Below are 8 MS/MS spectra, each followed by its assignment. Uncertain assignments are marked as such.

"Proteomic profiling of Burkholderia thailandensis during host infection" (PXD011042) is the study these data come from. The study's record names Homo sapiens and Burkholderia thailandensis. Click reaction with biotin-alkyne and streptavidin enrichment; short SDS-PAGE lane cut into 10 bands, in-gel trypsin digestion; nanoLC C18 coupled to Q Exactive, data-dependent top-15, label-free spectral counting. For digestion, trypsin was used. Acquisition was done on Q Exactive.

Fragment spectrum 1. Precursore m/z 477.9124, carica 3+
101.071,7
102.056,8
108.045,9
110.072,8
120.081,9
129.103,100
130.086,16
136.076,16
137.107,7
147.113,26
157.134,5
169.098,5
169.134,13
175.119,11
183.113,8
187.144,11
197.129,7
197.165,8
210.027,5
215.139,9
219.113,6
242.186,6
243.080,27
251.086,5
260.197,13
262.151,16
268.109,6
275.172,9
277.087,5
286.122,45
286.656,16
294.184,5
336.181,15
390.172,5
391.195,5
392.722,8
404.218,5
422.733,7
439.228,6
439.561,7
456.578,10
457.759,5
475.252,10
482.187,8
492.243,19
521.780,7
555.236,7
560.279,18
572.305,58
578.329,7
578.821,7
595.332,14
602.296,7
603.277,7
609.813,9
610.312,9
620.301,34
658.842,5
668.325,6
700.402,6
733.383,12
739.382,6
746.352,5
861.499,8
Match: M(ox)ELNN(deam)LKPAEGAK
Confidence in the match: tentative, 50%
Close rivals: M(ox)ELN(deam)NLKPAEGAK [tentative, 45%]
Localization is not certain.
Taxon: Burkholderia thailandensis
Fragment matches for the leading candidate:
101.071,7 ?
102.056,8 immonium E
108.045,9 ?
110.072,8 ?
120.081,9 ?
129.103,100 y1-H2O
130.086,16 y1-NH3
136.076,16 ?
137.107,7 ?
147.113,26 y1
157.134,5 ?
169.098,5 ?
169.134,13 ?
175.119,11 ?
183.113,8 ?
187.144,11 ?
197.129,7 ?
197.165,8 ?
210.027,5 ?
215.139,9 ?
219.113,6 ?
242.186,6 ?
243.080,27 ?
251.086,5 ?
260.197,13 ?
262.151,16 ?
268.109,6 ?
275.172,9 y3
277.087,5 b2
286.122,45 ?
286.656,16 y6^2
294.184,5 ?
336.181,15 ?
390.172,5 b3
391.195,5 ?
392.722,8 ?
404.218,5 y4
422.733,7 ?
439.228,6 ?
439.561,7 ?
456.578,10 precursor-CH4SO^3
457.759,5 ?
475.252,10 y5
482.187,8 ?
492.243,19 ?
521.780,7 y10^2
555.236,7 ?
560.279,18 ?
572.305,58 y6
578.329,7 y11^2
578.821,7 ?
595.332,14 ?
602.296,7 ?
603.277,7 ?
609.813,9 ?
610.312,9 ?
620.301,34 ?
658.842,5 ?
668.325,6 b6-CH4SO
700.402,6 y7
733.383,12 ?
739.382,6 ?
746.352,5 ?
861.499,8 ?

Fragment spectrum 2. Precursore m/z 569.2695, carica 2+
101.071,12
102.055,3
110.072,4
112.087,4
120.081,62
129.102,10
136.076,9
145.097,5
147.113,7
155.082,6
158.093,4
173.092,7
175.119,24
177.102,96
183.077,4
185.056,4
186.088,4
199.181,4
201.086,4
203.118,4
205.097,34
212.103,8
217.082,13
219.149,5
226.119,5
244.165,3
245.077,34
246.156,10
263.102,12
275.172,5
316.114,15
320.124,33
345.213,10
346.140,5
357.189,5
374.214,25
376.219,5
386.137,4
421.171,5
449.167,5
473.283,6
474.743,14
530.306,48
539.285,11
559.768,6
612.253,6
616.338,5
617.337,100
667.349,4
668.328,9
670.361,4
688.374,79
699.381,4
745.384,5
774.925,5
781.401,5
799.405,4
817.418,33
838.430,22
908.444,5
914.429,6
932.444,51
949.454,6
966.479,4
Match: GFDEASGVQAR as its M+1 isotope
Confidence in the match: fairly confident, 90%
Close rivals: n/a
Elemental formula: C47H73N15O18; Backbone bonds with an ion: 9 of 10; Taxon: Burkholderia thailandensis
Fragment matches:
101.071,12 immonium Q
102.055,3 immonium E
110.072,4 ?
112.087,4 immonium R-NH3
120.081,62 immonium F
129.102,10 ?
136.076,9 ?
145.097,5 ?
147.113,7 ?
155.082,6 ?
158.093,4 y1-NH3
173.092,7 int(EA-CO)
175.119,24 y1
177.102,96 a2
183.077,4 int(EA-H2O)
185.056,4 ?
186.088,4 ?
199.181,4 ?
201.086,4 int(EA)
203.118,4 ?
205.097,34 b2
212.103,8 ?
217.082,13 int(DE-CO)
219.149,5 ?
226.119,5 ?
244.165,3 ?
245.077,34 int(DE)
246.156,10 y2
263.102,12 int(FD)
275.172,5 ?
316.114,15 int(DEA)
320.124,33 b3
345.213,10 ?
346.140,5 ?
357.189,5 y3-NH3
374.214,25 y3
376.219,5 ?
386.137,4 ?
421.171,5 a4
449.167,5 b4
473.283,6 y4
474.743,14 ?
530.306,48 y5
539.285,11 ?
559.768,6 precursor-H2O^2
612.253,6 ?
616.338,5 ?
617.337,100 y6
667.349,4 ?
668.328,9 ?
670.361,4 y7-H2O
688.374,79 y7
699.381,4 ?
745.384,5 ?
774.925,5 ?
781.401,5 ?
799.405,4 y8-H2O
817.418,33 y8
838.430,22 ?
908.444,5 ?
914.429,6 y9-H2O
932.444,51 y9
949.454,6 ?
966.479,4 ?

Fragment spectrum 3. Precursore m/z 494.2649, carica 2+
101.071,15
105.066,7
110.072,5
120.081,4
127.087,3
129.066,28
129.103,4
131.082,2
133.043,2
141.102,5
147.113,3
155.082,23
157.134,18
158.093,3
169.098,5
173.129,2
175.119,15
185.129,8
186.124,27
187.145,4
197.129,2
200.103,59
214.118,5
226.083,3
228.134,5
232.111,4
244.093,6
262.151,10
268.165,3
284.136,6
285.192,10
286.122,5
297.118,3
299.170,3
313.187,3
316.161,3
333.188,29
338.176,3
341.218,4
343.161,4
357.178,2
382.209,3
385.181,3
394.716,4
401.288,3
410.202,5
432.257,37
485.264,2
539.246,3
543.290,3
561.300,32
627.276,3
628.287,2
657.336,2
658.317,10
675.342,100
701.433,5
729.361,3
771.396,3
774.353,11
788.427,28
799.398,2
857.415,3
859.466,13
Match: GAALNEVASR
Confidence in the match: confident, 99%
Close rivals: n/a
Elemental formula: C40H70N14O15; Precursor error: +0.7 ppm; Backbone bonds with an ion: 8 of 9; Taxon: Burkholderia thailandensis
Fragment matches:
101.071,15 a2
105.066,7 ?
110.072,5 ?
120.081,4 ?
127.087,3 ?
129.066,28 b2
129.103,4 ?
131.082,2 ?
133.043,2 ?
141.102,5 ?
147.113,3 ?
155.082,23 ?
157.134,18 int(AL-CO)
158.093,3 y1-NH3
169.098,5 ?
173.129,2 ?
175.119,15 y1
185.129,8 int(AL)
186.124,27 ?
187.145,4 ?
197.129,2 ?
200.103,59 b3
214.118,5 ?
226.083,3 int(NE-H2O)
228.134,5 int(LN)
232.111,4 ?
244.093,6 int(NE)
262.151,10 y2
268.165,3 ?
284.136,6 ?
285.192,10 a4
286.122,5 ?
297.118,3 ?
299.170,3 int(ALN)
313.187,3 b4
316.161,3 y3-NH3
333.188,29 y3
338.176,3 y6^2
341.218,4 ?
343.161,4 int(NEV)
357.178,2 int(LNE)
382.209,3 ?
385.181,3 ?
394.716,4 y7^2
401.288,3 ?
410.202,5 b5-NH3
432.257,37 y4
485.264,2 precursor-H2O^2
539.246,3 b6-NH3
543.290,3 y5-H2O
561.300,32 y5
627.276,3 ?
628.287,2 ?
657.336,2 y6-H2O
658.317,10 y6-NH3
675.342,100 y6
701.433,5 ?
729.361,3 ?
771.396,3 y7-NH3
774.353,11 ?
788.427,28 y7
799.398,2 ?
857.415,3 ?
859.466,13 y8

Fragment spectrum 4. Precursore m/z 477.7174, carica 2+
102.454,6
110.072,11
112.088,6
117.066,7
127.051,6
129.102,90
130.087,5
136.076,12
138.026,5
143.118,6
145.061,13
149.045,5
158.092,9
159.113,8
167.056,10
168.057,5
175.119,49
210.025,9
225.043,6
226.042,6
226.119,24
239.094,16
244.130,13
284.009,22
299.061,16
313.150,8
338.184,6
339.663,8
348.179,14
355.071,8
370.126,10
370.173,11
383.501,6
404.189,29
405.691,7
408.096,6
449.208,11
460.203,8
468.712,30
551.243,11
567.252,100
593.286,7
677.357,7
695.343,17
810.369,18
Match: GSDKYNDR
Confidence in the match: confident, 99%
Close rivals: n/a
Elemental formula: C38H59N13O16; Precursor error: -0.0 ppm; Backbone bonds with an ion: 6 of 7; Taxon: Burkholderia thailandensis
Fragment matches:
102.454,6 ?
110.072,11 ?
112.088,6 immonium R-NH3
117.066,7 a2
127.051,6 b2-H2O
129.102,90 ?
130.087,5 ?
136.076,12 immonium Y
138.026,5 ?
143.118,6 ?
145.061,13 b2
149.045,5 ?
158.092,9 y1-NH3
159.113,8 ?
167.056,10 ?
168.057,5 ?
175.119,49 y1
210.025,9 ?
225.043,6 ?
226.042,6 ?
226.119,24 ?
239.094,16 ?
244.130,13 int(DK)
284.009,22 ?
299.061,16 ?
313.150,8 ?
338.184,6 ?
339.663,8 y5-NH3^2
348.179,14 y5^2
355.071,8 ?
370.126,10 ?
370.173,11 b4-H2O
383.501,6 ?
404.189,29 y3
405.691,7 y6^2
408.096,6 ?
449.208,11 y7^2
460.203,8 ?
468.712,30 precursor-H2O^2
551.243,11 b5
567.252,100 y4
593.286,7 ?
677.357,7 ?
695.343,17 y5
810.369,18 y6

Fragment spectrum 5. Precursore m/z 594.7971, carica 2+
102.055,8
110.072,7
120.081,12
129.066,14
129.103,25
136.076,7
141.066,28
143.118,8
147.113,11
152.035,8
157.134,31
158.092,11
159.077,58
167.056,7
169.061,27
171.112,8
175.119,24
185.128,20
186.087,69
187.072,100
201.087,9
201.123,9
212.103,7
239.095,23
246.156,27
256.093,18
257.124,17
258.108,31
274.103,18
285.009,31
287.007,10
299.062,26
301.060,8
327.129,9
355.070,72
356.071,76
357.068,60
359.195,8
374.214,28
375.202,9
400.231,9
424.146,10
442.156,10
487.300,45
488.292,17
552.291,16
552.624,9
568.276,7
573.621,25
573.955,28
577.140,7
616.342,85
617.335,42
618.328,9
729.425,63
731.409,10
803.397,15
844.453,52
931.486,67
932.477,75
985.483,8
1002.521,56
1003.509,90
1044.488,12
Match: GQ(deam)ASDIEIQAR
Confidence in the match: leaning, 80%
Close rivals: n/a
Fragment matches:
102.055,8 immonium E
110.072,7 ?
120.081,12 ?
129.066,14 ?
129.103,25 ?
136.076,7 ?
141.066,28 ?
143.118,8 ?
147.113,11 ?
152.035,8 ?
157.134,31 ?
158.092,11 y1-NH3
159.077,58 a2
167.056,7 ?
169.061,27 b2-H2O
171.112,8 ?
175.119,24 y1
185.128,20 ?
186.087,69 ?
187.072,100 b2
201.087,9 int(Q(deam)A)
201.123,9 ?
212.103,7 ?
239.095,23 ?
246.156,27 y2
256.093,18 int(ASD-H2O)
257.124,17 ?
258.108,31 b3
274.103,18 int(ASD)
285.009,31 ?
287.007,10 ?
299.062,26 ?
301.060,8 ?
327.129,9 b4-H2O
355.070,72 ?
356.071,76 ?
357.068,60 ?
359.195,8 ?
374.214,28 y3
375.202,9 ?
400.231,9 ?
424.146,10 ?
442.156,10 b5-H2O
487.300,45 y4
488.292,17 ?
552.291,16 ?
552.624,9 ?
568.276,7 ?
573.621,25 ?
573.955,28 ?
577.140,7 ?
616.342,85 y5
617.335,42 ?
618.328,9 ?
729.425,63 y6
731.409,10 ?
803.397,15 ?
844.453,52 y7
931.486,67 y8
932.477,75 ?
985.483,8 ?
1002.521,56 y9
1003.509,90 ?
1044.488,12 ?

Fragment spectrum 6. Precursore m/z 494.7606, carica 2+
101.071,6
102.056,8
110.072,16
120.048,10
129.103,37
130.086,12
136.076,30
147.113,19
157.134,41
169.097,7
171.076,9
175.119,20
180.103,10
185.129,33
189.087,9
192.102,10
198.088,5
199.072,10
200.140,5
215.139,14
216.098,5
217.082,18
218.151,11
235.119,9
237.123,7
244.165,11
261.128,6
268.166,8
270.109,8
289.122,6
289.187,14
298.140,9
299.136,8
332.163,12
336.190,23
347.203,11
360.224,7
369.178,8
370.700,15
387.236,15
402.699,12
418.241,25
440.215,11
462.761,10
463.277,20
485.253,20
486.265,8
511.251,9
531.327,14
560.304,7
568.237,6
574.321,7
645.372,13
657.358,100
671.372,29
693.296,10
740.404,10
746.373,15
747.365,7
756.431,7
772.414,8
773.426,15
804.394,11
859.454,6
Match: QSTPGDIAAK as its M+1 isotope
Confidence in the match: confident, 99%
Close rivals: n/a
Elemental formula: C41H70N12O16; Backbone bonds with an ion: 7 of 9; Taxon: Burkholderia thailandensis
Fragment matches:
101.071,6 a1
102.056,8 ?
110.072,16 ?
120.048,10 ?
129.103,37 y1-H2O
130.086,12 y1-NH3
136.076,30 ?
147.113,19 y1
157.134,41 ?
169.097,7 ?
171.076,9 ?
175.119,20 ?
180.103,10 ?
185.129,33 ?
189.087,9 ?
192.102,10 ?
198.088,5 b2-H2O
199.072,10 b2-NH3
200.140,5 y2-H2O
215.139,14 ?
216.098,5 b2
217.082,18 ?
218.151,11 y2
235.119,9 ?
237.123,7 ?
244.165,11 ?
261.128,6 ?
268.166,8 ?
270.109,8 int(PGD)
289.122,6 ?
289.187,14 y3
298.140,9 ?
299.136,8 b3-H2O
332.163,12 ?
336.190,23 y7^2
347.203,11 ?
360.224,7 ?
369.178,8 ?
370.700,15 ?
387.236,15 ?
402.699,12 ?
418.241,25 ?
440.215,11 ?
462.761,10 ?
463.277,20 ?
485.253,20 precursor-H2O^2
486.265,8 ?
511.251,9 ?
531.327,14 ?
560.304,7 ?
568.237,6 b6-H2O
574.321,7 y6
645.372,13 ?
657.358,100 ?
671.372,29 y7
693.296,10 ?
740.404,10 ?
746.373,15 ?
747.365,7 ?
756.431,7 ?
772.414,8 y8
773.426,15 ?
804.394,11 ?
859.454,6 y9

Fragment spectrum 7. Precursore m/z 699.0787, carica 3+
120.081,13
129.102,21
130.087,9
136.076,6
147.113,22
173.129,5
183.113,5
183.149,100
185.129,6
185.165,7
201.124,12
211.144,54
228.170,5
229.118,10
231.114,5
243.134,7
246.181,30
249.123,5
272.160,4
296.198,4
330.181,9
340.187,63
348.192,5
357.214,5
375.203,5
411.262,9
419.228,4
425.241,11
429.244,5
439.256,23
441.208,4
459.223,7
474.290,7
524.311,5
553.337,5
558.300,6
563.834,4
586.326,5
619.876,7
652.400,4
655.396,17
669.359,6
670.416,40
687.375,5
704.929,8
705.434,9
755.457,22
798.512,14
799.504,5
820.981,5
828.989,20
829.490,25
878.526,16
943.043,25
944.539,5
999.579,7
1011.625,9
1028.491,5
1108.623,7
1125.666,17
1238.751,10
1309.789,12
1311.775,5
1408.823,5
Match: PLEVFTVALNNVKPVVEVK
Confidence in the match: confident, 99%
Close rivals: n/a
Elemental formula: C98H163N23O27; Precursor error: +2.6 ppm; Backbone bonds with an ion: 15 of 18; Taxon: Burkholderia thailandensis
Fragment matches:
120.081,13 immonium F
129.102,21 y1-H2O
130.087,9 y1-NH3
136.076,6 ?
147.113,22 y1
173.129,5 int(TV-CO)
183.113,5 int(TV-H2O)
183.149,100 a2
185.129,6 int(AL)
185.165,7 ?
201.124,12 int(TV)
211.144,54 b2
228.170,5 y2-H2O
229.118,10 int(EV)
231.114,5 int(FT-H2O)
243.134,7 int(LE)
246.181,30 y2
249.123,5 int(FT)
272.160,4 int(TVA)
296.198,4 int(PVV)
330.181,9 int(VFT-H2O)
340.187,63 b3
348.192,5 int(VFT)
357.214,5 y3-H2O
375.203,5 ?
411.262,9 a4
419.228,4 int(FTVA)
425.241,11 int(PVVE)
429.244,5 ?
439.256,23 b4
441.208,4 ?
459.223,7 ?
474.290,7 y4
524.311,5 int(PVVEV)
553.337,5 ?
558.300,6 ?
563.834,4 ?
586.326,5 b5
619.876,7 y11^2
652.400,4 y6-H2O
655.396,17 y12^2
669.359,6 b6-H2O
670.416,40 y6
687.375,5 b6
704.929,8 y13^2
705.434,9 y13^2 isotope
755.457,22 y14^2
798.512,14 y7
799.504,5 ?
820.981,5 ?
828.989,20 y15^2
829.490,25 y15^2 isotope
878.526,16 y16^2
943.043,25 y17^2
944.539,5 ?
999.579,7 y18^2
1011.625,9 y9
1028.491,5 ?
1108.623,7 y10-NH3
1125.666,17 y10
1238.751,10 y11
1309.789,12 y12
1311.775,5 ?
1408.823,5 ?

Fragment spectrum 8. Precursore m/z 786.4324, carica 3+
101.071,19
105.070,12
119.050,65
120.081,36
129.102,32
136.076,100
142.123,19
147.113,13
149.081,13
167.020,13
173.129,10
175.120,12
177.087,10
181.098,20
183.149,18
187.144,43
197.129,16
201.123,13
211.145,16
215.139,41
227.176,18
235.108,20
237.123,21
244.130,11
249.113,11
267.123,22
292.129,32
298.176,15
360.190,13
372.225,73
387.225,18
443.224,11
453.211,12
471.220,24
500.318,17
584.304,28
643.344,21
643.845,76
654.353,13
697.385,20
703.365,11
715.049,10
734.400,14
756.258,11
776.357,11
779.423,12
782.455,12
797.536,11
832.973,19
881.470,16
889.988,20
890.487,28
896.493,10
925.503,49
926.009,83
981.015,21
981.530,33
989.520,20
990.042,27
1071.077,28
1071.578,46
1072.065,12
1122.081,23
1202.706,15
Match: ITYQADTLFDFDKAILKPAGK as its M+2 isotope
Confidence in the match: fairly confident, 85%
Close rivals: ITYQ(deam)ADTLFDFDKAILKPAGK as its M+1 isotope [doubtful, 5%]
Either deamidation, or the instrument picked a heavier isotope.
Elemental formula: C110H171N25O32; Backbone bonds with an ion: 7 of 20; Taxon: Burkholderia thailandensis
Fragment matches for the leading candidate:
101.071,19 immonium Q
105.070,12 ?
119.050,65 ?
120.081,36 immonium F
129.102,32 y1-H2O
136.076,100 immonium Y
142.123,19 ?
147.113,13 y1
149.081,13 ?
167.020,13 ?
173.129,10 ?
175.120,12 ?
177.087,10 ?
181.098,20 ?
183.149,18 ?
187.144,43 a2
197.129,16 b2-H2O
201.123,13 ?
211.145,16 ?
215.139,41 b2
227.176,18 ?
235.108,20 ?
237.123,21 ?
244.130,11 ?
249.113,11 ?
267.123,22 ?
292.129,32 ?
298.176,15 ?
360.190,13 b3-H2O
372.225,73 y4
387.225,18 ?
443.224,11 ?
453.211,12 ?
471.220,24 ?
500.318,17 y5
584.304,28 ?
643.344,21 ?
643.845,76 ?
654.353,13 ?
697.385,20 ?
703.365,11 ?
715.049,10 ?
734.400,14 ?
756.258,11 ?
776.357,11 b7-NH3
779.423,12 ?
782.455,12 ?
797.536,11 y8
832.973,19 ?
881.470,16 y16-NH3^2
889.988,20 y16^2
890.487,28 y16^2 isotope
896.493,10 ?
925.503,49 y17^2
926.009,83 y17^2 isotope
981.015,21 y18-NH3^2
981.530,33 ?
989.520,20 ?
990.042,27 ?
1071.077,28 y19^2
1071.578,46 y19^2 isotope
1072.065,12 ?
1122.081,23 ?
1202.706,15 ?